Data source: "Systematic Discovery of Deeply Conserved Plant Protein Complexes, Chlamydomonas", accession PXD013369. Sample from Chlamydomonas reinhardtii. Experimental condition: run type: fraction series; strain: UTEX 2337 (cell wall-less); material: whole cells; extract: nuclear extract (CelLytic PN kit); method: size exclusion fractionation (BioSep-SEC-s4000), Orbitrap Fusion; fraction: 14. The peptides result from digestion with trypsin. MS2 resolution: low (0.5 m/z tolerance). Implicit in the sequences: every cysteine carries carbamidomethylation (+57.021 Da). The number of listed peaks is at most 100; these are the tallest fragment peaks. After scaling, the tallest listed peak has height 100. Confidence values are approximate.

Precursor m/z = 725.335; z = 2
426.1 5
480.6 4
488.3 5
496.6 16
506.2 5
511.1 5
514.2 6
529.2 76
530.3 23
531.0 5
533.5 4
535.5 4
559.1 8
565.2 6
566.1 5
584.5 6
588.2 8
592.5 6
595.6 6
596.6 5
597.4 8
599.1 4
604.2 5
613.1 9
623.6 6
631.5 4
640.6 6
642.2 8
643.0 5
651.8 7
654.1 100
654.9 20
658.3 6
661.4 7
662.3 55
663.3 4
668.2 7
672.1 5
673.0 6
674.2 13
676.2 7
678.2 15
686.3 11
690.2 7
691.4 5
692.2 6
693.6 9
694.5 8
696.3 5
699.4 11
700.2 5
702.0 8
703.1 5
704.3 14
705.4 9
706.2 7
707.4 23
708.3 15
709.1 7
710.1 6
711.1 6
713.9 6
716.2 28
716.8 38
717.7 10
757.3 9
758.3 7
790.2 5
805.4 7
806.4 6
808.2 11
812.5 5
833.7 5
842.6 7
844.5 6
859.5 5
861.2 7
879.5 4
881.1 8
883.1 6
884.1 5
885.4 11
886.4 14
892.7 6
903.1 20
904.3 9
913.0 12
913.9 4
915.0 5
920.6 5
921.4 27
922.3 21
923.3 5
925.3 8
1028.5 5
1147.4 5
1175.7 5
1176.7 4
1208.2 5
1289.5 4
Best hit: STSM(+15.99)AAQDLPEQR
Certainty: 99%
Modifications: oxidation on M4
Share of listed intensity explained: 21%
Bonds covered: 5 of 12
From protein: Protein kinase domain-containing protein (CHLRE_07g337300v5, A0A2K3DKA8)
Residues the ladder does not order: S1-A6, P10-E11, Q12-R13
Annotated peaks:
529.2	y4
716.2	precursor-H2O^2
921.4	b9
530.3	y4 M+1
808.2	b8
885.4	y7
757.3	y6
642.2	y5
676.2	b7-NH3
565.2	b6
790.2	b8-H2O
1147.4	b11